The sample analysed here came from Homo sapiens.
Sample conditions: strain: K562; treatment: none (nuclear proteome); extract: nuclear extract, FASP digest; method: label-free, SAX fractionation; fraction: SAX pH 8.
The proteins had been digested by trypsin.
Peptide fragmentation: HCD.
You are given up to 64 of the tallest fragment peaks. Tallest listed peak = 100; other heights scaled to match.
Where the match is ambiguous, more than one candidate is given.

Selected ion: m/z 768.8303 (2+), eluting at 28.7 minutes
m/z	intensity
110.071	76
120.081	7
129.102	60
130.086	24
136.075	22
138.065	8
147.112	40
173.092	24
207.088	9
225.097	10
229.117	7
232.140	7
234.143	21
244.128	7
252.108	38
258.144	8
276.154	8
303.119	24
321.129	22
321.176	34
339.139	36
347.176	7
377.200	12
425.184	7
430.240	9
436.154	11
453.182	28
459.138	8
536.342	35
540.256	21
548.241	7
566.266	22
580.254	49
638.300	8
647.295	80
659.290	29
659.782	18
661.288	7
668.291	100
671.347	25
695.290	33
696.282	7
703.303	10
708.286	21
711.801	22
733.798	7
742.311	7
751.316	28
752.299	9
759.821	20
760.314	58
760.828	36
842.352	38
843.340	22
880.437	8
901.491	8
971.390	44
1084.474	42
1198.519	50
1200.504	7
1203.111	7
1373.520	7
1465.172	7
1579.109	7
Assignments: 147.112 is y1+, 234.143 is y2+, 321.176 is y3+, 580.254 is y6+, 842.352 is y8+, 971.390 is y9+, 1084.474 is y10+, 1198.519 is y11+, 668.291 is y12++, 711.801 is y13++, 339.139 is b3+, 453.182 is b4+, 566.266 is b5+, 129.102 is y1-H2O+, 130.086 is y1-NH3+, 659.290 is y12-H2O++, 659.782 is y12-NH3++, 321.129 is b3-H2O+, 436.154 is b4-NH3+, 1373.520 is b13-NH3+, 425.184 is a4+, 759.821 is p-H2O++, 760.314 is p-NH3++, 207.088 is SH-H2O internal, 225.097 is SH internal, 252.108 is HN internal, 110.071 is imm H, 120.081 is imm F
Match: NSHNLEFDGSDSSK (firm)
Molecular formula: C62H93N19O27
Mass error: -1.8 ppm
Bonds covered: 10 of 13
Order not shown by the fragments: F7-D8, G9-D11